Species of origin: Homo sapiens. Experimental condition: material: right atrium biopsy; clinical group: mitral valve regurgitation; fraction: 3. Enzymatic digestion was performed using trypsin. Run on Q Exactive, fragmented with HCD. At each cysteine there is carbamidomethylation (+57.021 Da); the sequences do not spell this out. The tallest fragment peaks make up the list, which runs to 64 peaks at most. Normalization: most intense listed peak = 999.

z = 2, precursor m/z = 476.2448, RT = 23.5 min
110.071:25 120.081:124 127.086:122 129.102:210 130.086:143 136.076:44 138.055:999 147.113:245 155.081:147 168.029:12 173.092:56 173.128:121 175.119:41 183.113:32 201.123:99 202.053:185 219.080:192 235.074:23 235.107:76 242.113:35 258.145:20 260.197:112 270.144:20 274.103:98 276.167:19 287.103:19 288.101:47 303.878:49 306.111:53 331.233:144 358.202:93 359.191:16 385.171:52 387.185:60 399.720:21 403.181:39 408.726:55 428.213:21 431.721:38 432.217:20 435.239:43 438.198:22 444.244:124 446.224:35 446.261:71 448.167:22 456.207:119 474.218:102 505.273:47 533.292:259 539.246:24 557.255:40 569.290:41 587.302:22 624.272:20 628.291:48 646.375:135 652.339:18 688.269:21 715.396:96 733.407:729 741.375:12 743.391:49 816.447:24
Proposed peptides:
  AM(+15.99)SLSDALK - 99%
PTMs: oxidation on M2 | Molecular formula: C39H70N10O15S | Calculated mass: 950.4743 Da | Bond coverage: 7 of 8 | Stretches of unproven order: A1-M2
Assignments: y7 733.407, y5 533.292, y1 147.113, y1-H2O 129.102, b2 219.080, b2-CH4SO 155.081, y3 331.233, y1-NH3 130.086, y6 646.375, prec-CH4SO^2+ 444.244, y2 260.197, internal-SDA 274.103, y7-H2O 715.396, y7-H2O^2+ 358.202, y4 446.261, internal-LSDA 387.185, b3 306.111, b7-CH4SO 628.291, b3-H2O 288.101, b6-CH4SO 557.255, internal-SLSD 403.181, y8-H2O^2+ 431.721, b3-CH4SO 242.113, y8-CH4SO 816.447, y5-H2O^2+ 258.145, b8-CH4SO 741.375